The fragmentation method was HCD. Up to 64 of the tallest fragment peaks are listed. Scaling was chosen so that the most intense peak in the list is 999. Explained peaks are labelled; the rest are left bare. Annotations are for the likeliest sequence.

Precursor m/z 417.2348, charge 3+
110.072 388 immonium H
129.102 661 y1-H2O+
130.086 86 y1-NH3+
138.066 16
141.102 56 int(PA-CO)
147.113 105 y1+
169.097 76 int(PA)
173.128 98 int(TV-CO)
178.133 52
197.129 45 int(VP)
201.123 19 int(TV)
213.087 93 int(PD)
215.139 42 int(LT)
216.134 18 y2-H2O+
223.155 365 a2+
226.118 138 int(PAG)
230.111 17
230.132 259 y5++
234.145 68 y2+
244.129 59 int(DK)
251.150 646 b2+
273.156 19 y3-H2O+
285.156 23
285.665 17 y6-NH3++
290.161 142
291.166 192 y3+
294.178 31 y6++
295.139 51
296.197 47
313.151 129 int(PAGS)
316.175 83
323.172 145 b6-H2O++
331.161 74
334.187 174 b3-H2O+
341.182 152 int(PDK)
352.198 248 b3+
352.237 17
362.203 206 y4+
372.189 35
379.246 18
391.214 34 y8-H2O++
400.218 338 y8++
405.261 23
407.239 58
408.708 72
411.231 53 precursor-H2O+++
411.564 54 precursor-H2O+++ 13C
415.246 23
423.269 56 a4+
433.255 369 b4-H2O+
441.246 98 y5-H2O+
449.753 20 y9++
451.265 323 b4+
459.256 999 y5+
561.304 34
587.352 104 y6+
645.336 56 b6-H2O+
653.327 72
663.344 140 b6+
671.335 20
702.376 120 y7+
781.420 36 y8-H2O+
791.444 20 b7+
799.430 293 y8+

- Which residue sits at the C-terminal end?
  The residue is lysine (K).

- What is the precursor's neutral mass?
  1248.683 Da, found by subtracting 1.00728 from the m/z and multiplying the difference by 3.

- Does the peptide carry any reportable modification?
  No, nothing to report.

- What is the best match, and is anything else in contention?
  HLTVPDKPAGSK (confident, 99%)

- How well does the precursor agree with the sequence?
  That is an error of -0.1 ppm, since the calculated m/z is 417.2348.

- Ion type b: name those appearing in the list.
  b2, b3, b4, b6 and b7.